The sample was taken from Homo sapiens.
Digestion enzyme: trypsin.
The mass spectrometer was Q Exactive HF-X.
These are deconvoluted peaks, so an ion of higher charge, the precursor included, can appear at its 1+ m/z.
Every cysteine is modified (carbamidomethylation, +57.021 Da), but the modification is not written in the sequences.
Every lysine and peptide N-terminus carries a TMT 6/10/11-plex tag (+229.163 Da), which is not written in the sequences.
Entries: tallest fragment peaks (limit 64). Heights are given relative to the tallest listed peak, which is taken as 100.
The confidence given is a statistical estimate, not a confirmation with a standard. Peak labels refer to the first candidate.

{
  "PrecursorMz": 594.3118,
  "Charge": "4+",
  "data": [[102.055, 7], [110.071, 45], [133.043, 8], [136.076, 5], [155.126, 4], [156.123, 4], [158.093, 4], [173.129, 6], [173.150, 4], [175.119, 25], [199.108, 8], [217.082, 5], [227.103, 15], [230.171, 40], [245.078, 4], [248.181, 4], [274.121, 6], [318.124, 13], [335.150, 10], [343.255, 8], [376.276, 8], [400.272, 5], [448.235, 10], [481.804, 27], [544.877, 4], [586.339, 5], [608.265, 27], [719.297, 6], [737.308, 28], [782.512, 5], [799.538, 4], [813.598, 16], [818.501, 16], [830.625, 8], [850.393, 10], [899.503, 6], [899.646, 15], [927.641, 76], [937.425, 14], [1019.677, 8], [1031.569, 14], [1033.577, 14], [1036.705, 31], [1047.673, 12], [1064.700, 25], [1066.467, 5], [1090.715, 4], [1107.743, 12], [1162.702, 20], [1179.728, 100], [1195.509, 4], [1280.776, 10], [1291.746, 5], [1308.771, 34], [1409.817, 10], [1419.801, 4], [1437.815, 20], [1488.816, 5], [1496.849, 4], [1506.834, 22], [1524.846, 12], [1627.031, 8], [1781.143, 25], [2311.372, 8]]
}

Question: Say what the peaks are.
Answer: 175.12: y1 +R; 335.15: y2 +C; 448.24: y3 +L; 608.27: y4 +C; 737.31: y5 +E; 850.39: y6 +L; 937.43: y7 +S; 1066.47: y8 +E; 1195.51: y9 +E; 343.26: b1 +L; 813.60: b3 +LK; 927.64: b4 +N; 1064.70: b5 +H; 1179.73: b6 +D; 1308.77: b7 +E; 1437.82: b8 +E; 1524.85: b9 +S; 158.09: y1-NH3; 318.12: y2-NH3; 719.30: y5-H2O; 1047.67: b5-NH3; 1162.70: b6-NH3; 1291.75: b7-NH3; 1419.80: b8-H2O; 1506.83: b9-H2O; 899.65: a4; 1036.71: a5; 1280.78: a7; 1409.82: a8; 1496.85: a9; 217.08: int. ES; 245.08: int. DE; 274.12: int. CL; 102.06: E immonium; 110.07: H immonium; 133.04: C(cam) immonium; 230.17: whole tag

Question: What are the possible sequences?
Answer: LLKNHDEESLECLCR
Estimated confidence: 99%

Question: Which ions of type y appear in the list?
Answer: y1, y2, y3, y4, y5, y6, y7, y8 and y9.

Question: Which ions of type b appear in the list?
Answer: b1, b3, b4, b5, b6, b7, b8 and b9.